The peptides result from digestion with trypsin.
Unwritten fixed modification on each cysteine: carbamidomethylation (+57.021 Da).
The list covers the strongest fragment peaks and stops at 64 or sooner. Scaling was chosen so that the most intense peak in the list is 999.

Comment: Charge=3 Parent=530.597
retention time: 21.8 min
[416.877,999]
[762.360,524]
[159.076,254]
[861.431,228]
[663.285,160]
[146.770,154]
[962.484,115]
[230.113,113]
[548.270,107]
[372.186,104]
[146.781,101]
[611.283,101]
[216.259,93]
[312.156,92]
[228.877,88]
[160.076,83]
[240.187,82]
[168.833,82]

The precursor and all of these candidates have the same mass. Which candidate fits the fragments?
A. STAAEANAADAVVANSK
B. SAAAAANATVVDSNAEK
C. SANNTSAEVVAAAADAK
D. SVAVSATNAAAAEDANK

SAAAAANATVVDSNAEK, labeled B. Matched ions (b and y): 0 for A, 8 for B, 1 for C and 0 for D.

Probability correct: 99%
Identified fragments: 159.076 b2, 230.113 b3, 372.186 b5, 548.270 y5, 611.283 b8-NH3, 663.285 y6, 762.360 y7, 861.431 y8, 962.484 y9